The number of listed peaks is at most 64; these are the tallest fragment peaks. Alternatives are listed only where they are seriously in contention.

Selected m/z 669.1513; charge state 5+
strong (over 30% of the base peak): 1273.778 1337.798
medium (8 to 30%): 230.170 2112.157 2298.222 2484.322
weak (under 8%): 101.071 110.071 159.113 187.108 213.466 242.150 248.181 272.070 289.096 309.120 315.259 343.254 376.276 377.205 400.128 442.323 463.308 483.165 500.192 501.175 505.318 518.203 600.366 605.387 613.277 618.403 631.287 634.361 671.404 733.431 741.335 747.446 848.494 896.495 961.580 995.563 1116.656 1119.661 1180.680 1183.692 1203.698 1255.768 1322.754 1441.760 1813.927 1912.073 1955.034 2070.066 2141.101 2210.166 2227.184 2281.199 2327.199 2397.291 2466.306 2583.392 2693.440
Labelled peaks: y1 +K(tmt) 376.276, y2 +S 463.308, y3 +H 600.366, y4 +A 671.404, y13 1912.073, y15 +AE 2112.157, y16 +D 2227.184, y17 +A 2298.222, y18 +V 2397.291, y19 +S 2484.322, y20 +V 2583.392, b2 +QC(cam) 289.096, b4 +QT 518.203, b5 +L 631.287, y16-NH3 2210.166, y17-NH3 2281.199, y19-H2O 2466.306, y21-H2O 2693.440, b2-NH3 272.070, b3-NH3 400.128, b4-H2O 500.192, b4-NH3 501.175, b5-H2O 613.277, b6-H2O 741.335, a1 101.071, imm. H 110.071, whole tag 230.170
Likeliest peptide: QC(cam)QTLQVSVADAEQRGENALK(tmt)DAHSK(tmt)
Posterior probability: 99%
Other possibilities: none found
PTMs: carbamidomethylation on C2, a TMT 6/10/11-plex tag on K21 and a TMT 6/10/11-plex tag on K26
Precursor error: +0.1 ppm
Share of listed intensity explained: 30%
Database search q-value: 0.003
Source protein: Keratin, type II cytoskeletal 4 (KRT4, P19013)
Protein positions: 375-400
Species: Homo sapiens
Order not fixed by the main ion series: Q1-C2, Q3-T4, A12-E13, Q14-D22

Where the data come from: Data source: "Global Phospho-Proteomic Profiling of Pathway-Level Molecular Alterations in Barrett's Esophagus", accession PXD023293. The sample was taken from Homo sapiens. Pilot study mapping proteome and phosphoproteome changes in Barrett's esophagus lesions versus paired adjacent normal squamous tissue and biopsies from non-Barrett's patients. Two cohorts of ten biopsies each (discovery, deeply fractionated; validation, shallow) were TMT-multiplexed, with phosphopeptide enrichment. Sample conditions: material: esophageal biopsy; multiplexed: Barrett's esophagus, paired adjacent normal and non-Barrett's control biopsies. Enzymatic digestion was performed using trypsin. The instrument in this experiment was Q Exactive HF-X. The peak lists were processed by MaxQuant, which moves fragments of known charge to their 1+ m/z.